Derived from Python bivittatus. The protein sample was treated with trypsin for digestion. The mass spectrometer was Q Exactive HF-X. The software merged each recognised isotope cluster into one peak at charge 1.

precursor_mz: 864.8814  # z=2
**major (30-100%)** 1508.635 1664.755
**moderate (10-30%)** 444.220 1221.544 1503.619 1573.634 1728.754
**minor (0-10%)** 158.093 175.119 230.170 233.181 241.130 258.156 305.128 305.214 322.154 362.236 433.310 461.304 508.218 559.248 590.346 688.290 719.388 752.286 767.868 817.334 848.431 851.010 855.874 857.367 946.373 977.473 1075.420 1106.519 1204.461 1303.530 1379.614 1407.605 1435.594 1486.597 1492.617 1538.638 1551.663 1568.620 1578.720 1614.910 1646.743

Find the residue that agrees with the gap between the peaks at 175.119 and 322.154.
Taking the difference yields 147.035, in agreement with methionine (M) with oxidation, residue mass 147.035.

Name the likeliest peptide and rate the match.
(tmtpro)-GVEEEEEDGEM(ox)R [0.99]

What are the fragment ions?
mz,ion
1728.754,prec
444.220,y4-CH4SO
1221.544,b8
258.156,y2-CH4SO
508.218,y4
175.119,y1
1407.605,b10
848.431,b5
719.388,b4
322.154,y2
461.304,b2
362.236,b1
590.346,b3
1075.420,y9-CH4SO
1106.519,b7
977.473,b6
305.214,whole tag
1379.614,a10
559.248,y5-CH4SO
946.373,y8-CH4SO
433.310,a2
855.874,prec-H2O++
688.290,y6-CH4SO
1303.530,y11-CH4SO
1204.461,y10-CH4SO
817.334,y7-CH4SO
158.093,y1-NH3
305.128,y2-NH3
752.286,y6

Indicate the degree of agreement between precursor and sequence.
The calculated m/z comes out at 864.8813, for an error of +0.1 ppm.

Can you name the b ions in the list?
b1, b2, b3, b4, b5, b6, b7, b8 and b10.

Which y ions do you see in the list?
y1, y2, y4 and y6.

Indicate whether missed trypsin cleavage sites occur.
Count: 0.